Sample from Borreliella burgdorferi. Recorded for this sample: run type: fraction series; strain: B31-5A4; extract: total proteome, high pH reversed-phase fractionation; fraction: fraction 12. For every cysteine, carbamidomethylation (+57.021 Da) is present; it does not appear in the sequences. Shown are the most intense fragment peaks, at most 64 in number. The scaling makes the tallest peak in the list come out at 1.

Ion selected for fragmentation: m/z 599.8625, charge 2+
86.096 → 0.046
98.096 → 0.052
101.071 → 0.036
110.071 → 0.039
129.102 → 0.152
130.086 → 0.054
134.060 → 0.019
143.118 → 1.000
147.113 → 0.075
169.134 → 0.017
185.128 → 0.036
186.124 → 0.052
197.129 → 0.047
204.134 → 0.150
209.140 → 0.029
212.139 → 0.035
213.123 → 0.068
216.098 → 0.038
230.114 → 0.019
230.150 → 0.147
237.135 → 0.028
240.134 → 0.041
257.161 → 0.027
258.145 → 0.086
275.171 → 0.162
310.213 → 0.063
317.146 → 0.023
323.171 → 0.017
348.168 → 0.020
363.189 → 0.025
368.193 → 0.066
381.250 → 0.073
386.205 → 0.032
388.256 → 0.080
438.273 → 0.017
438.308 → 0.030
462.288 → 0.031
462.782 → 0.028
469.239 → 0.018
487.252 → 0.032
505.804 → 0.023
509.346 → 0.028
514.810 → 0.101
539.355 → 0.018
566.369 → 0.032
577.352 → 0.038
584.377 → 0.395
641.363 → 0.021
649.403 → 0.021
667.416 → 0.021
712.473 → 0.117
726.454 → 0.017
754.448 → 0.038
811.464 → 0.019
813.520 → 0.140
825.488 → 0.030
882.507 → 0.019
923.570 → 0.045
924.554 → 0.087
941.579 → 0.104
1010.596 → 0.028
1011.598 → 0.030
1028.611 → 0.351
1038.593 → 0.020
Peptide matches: none found